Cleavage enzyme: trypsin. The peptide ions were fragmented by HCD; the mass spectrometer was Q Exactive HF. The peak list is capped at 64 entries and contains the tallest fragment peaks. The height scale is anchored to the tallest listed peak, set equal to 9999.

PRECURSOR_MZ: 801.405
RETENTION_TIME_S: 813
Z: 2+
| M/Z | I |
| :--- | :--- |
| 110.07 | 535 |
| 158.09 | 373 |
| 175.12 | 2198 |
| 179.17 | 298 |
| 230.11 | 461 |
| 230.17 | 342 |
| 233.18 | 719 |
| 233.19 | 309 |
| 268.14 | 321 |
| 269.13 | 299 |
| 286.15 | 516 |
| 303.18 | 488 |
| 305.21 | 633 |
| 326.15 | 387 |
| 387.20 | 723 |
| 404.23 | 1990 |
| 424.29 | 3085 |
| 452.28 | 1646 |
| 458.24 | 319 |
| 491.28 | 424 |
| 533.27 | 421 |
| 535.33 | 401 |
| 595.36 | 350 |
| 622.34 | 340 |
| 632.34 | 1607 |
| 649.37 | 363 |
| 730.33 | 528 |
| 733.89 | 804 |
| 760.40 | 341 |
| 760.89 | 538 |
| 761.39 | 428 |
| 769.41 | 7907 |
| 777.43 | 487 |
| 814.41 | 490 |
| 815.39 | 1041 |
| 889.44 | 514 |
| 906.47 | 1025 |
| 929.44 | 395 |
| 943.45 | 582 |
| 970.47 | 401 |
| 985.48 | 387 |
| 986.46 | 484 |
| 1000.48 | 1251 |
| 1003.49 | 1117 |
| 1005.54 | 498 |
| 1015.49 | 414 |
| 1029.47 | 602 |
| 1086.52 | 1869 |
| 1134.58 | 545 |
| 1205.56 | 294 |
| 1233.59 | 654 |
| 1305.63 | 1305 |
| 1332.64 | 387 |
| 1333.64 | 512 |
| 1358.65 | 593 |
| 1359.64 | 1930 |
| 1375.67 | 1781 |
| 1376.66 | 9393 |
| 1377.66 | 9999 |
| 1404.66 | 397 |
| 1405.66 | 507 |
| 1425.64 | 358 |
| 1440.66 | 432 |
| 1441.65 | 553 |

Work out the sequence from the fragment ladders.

Precursor m/z 801.405, charge 2+, neutral mass 1600.795 Da.

The y series goes from the C-terminus, and its starting value is water plus a proton (19.018):
y1 175.12: +156.10 = R
y2 303.18: +128.06 = Q
y3 404.23: +101.05 = T
y4 533.27: +129.04 = E
y5 632.34: +99.07 = V
y6 761.39: +129.05 = E
y7 889.44: +128.05 = Q
y8 1003.49: +114.05 = N
Gap from the last y ion to MH+: 598.31 = a gap that may be F + M(+15.99), or M + Y, after taking off the terminal +304.21 (this step gives no order)

b series, N-terminal end first, starting from the mass of a proton (1.007):
b1 452.28: +451.27 = F with the terminal +304.21
b 970.47: +518.19 = a gap, left open

The complement of y 1003.49 lies 147.04 from b 452.28: M(+15.99)

Spectrum assigned to [TMTpro]-FM[Oxidation]NQEVETQR (calc. 1600.784 Da).

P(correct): 99%
Matched peaks:
mz,ion
769.41,precursor-CH4SO^2
424.29,a1
175.12,y1
404.23,y3
1086.52,y9-CH4SO
452.28,b1
632.34,y5
1003.49,y8
906.47,b5-CH4SO
387.20,y3-NH3
305.21,tag ion
1134.58,b7-CH4SO
286.15,y2-NH3
889.44,y7
1005.54,b6-CH4SO
303.18,y2
777.43,b4-CH4SO
986.46,y8-NH3
761.39,y6
533.27,y4
535.33,b2-CH4SO
970.47,b5
985.48,y8-H2O
158.09,y1-NH3
649.37,b3-CH4SO